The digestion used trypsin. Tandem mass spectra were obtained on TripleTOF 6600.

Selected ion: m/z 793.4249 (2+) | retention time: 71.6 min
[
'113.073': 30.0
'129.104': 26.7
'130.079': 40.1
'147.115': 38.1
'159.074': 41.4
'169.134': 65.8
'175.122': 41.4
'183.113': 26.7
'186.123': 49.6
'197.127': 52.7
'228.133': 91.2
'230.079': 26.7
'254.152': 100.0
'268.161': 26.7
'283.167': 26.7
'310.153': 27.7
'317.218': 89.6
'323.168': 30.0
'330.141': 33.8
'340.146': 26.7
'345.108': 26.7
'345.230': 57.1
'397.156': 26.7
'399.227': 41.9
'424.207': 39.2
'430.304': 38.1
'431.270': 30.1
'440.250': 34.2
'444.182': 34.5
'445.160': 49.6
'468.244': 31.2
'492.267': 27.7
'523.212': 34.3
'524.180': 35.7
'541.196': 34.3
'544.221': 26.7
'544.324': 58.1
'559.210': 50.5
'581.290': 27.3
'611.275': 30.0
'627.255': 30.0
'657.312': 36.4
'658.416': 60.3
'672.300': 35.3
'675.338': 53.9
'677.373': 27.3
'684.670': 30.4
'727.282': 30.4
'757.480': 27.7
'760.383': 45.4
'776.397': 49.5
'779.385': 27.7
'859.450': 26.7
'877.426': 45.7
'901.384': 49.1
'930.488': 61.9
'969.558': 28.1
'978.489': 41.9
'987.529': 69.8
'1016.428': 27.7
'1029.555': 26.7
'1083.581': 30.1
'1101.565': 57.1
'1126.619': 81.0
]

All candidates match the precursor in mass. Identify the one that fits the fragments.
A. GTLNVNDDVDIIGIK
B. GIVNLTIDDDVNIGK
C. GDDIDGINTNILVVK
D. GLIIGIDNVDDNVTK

A, which is GTLNVNDDVDIIGIK.

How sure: secure
Interpreted peaks:
147.12	y1
317.22	y3
430.30	y4
658.42	y6
757.48	y7
987.53	y9
1101.57	y10
159.07	b2
1083.58	y10-H2O
254.15	b3-H2O
468.24	b5-NH3